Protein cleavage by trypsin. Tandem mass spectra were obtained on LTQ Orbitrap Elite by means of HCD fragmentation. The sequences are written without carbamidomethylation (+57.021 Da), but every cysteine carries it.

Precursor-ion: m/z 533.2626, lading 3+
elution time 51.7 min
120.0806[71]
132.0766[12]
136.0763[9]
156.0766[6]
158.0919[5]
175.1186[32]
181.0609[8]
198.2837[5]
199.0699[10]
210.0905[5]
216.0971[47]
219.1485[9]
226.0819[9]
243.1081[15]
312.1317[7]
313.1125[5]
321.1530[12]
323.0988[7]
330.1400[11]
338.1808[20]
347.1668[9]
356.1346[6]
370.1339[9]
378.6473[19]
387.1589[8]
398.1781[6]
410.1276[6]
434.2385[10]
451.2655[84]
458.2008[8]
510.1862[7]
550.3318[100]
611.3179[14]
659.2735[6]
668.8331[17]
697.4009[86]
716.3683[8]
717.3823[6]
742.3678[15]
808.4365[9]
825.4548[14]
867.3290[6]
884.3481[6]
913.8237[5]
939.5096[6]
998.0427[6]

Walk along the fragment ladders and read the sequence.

Precursor at m/z 533.2626 and 3+, hence neutral mass 1596.766 Da.

Start at 19.018 (water plus a proton) and follow the y series from the C-terminus:
y1 175.1186: +156.1008 = R
y2 338.1808: +163.0622 = Y
y3 451.2655: +113.0847 = L/I
y4 550.3318: +99.0663 = V
y5 697.4009: +147.0691 = F
y6 825.4548: +128.0539 = Q
y7 939.5096: +114.0548 = N
From the end of the y ladder to the whole peptide (MH+): 658.26 = an open gap

b ladder, starting at 1.007 for a proton, read from the N-terminus:
b2 216.0971: +215.0898 = possibly N + T, or Q + S (order not shown)
b3 330.1400: +114.0429 = N
b4 458.2008: +128.0608 = Q
b6 659.2735: +201.0727 = possibly N + S (order not shown)

Together the steps give (215.0898 Da)NQ(201.0727 Da)NQFVLYR, with each open stretch written as its mass. L stands for leucine or isoleucine, which have the same mass.

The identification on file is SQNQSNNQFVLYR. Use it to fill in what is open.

215.0898: SQ, 215.091 by calculation
201.0727: SN, 201.075 by calculation
Its calculated mass is 1596.764 Da, and the precursor gives 1596.766.

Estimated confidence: 99%
Assigned peaks: 175.1186 -> y1 +R; 338.1808 -> y2 +Y; 451.2655 -> y3 +L; 550.3318 -> y4 +V; 697.4009 -> y5 +F; 825.4548 -> y6 +Q; 939.5096 -> y7 +N; 216.0971 -> b2 +SQ; 330.1400 -> b3 +N; 458.2008 -> b4 +Q; 659.2735 -> b6 +SN; 158.0919 -> y1-NH3; 321.1530 -> y2-NH3; 434.2385 -> y3-NH3; 808.4365 -> y6-NH3; 199.0699 -> b2-NH3; 312.1317 -> b3-H2O; 313.1125 -> b3-NH3; 884.3481 -> b8-NH3; 243.1081 -> int QN; 120.0806 -> imm(F); 136.0763 -> imm(Y)